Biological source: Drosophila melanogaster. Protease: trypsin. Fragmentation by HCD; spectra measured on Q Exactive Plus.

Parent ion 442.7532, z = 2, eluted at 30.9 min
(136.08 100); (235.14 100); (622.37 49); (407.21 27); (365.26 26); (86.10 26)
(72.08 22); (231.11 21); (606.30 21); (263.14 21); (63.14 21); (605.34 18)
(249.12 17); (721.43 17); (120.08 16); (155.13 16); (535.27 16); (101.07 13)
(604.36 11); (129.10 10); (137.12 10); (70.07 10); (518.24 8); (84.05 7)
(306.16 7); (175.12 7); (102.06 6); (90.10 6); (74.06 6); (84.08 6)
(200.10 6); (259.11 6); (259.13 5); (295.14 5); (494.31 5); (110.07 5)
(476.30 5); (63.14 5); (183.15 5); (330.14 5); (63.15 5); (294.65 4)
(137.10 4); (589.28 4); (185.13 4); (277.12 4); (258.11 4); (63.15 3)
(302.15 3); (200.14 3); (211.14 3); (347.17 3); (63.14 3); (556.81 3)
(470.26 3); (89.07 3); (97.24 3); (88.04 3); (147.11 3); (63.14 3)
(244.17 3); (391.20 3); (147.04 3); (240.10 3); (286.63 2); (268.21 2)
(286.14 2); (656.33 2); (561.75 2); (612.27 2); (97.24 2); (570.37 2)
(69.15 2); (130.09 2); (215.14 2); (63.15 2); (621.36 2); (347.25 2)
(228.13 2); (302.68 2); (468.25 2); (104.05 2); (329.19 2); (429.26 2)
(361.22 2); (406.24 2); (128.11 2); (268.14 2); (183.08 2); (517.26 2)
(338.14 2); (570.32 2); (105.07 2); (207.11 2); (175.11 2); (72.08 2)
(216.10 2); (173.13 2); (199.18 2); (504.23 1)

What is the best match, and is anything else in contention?
YVQEPIK(+8) 99%

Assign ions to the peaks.
70.07: imm P
72.08: imm V
84.05: imm E-H2O
86.10: imm L/I
101.07: imm Q
102.06: imm E
136.08: imm Y
137.12: y1-H2O
155.13: y1
183.15: internal PI-CO
200.14: internal VQ-CO
211.14: internal PI
228.13: internal VQ
235.14: a2
240.10: internal QE-H2O
258.11: internal QE
263.14: b2
268.21: y2
302.68: y5-H2O 2+
347.25: y3-H2O
361.22: y6 2+
365.26: y3
391.20: b3
468.25: internal QEPI
476.30: y4-H2O
494.31: y4
604.36: y5-H2O
605.34: y5-NH3
622.37: y5
721.43: y6

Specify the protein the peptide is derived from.
Autophagy-related 16, isoform F (Atg16, B7Z0R7), residues 420 to 426; the same sequence is also encoded elsewhere (other genes: 2).

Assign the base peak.
The ion at m/z 136.08 is imm Y, corresponding to the immonium ion of tyrosine.

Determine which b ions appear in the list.
b2 and b3.

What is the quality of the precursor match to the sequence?
Since the calculated m/z is 442.7520, the error works out to +2.7 ppm.